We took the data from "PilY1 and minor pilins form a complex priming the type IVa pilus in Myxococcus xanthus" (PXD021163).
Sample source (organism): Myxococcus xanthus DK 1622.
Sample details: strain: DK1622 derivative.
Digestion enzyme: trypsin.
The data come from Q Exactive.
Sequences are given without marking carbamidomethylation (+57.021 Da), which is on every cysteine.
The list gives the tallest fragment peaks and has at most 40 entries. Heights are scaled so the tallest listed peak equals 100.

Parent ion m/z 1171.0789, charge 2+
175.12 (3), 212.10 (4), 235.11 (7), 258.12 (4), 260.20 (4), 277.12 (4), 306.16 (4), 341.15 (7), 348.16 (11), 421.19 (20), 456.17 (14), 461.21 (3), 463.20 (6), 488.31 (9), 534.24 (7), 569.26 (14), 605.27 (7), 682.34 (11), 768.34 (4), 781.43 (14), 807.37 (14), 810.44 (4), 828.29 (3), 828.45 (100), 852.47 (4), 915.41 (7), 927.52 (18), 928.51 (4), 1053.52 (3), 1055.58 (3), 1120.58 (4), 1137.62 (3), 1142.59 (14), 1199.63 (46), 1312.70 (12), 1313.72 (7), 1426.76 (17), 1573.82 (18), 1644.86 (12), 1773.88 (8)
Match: YAWFEAFNLGSQVPNEDLIK - 0.99
Monoisotopic mass: 2340.1426 Da
Matched intensity: 79%
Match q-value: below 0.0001
Order not shown by the fragments: Y1-A2, F4-E5, G10-S11, P14-E16, D17-L18, I19-K20
Interpreted peaks: 212.10 [int. PN], 235.11 [b2], 258.12 [int. AW], 260.20 [y2], 277.12 [int. FE], 341.15 [int. PNE], 348.16 [int. FEA], 421.19 [b3], 456.17 [int. PNED], 463.20 [int. WFE], 488.31 [y4], 534.24 [int. AWFE], 569.26 [int. PNEDL], 682.34 [int. PNEDLI], 768.34 [b6], 810.44 [y7-H2O], 828.45 [y7], 915.41 [b7], 927.52 [y8], 1055.58 [y9], 1199.63 [y11], 1312.70 [y12], 1426.76 [y13], 1573.82 [y14], 1644.86 [y15]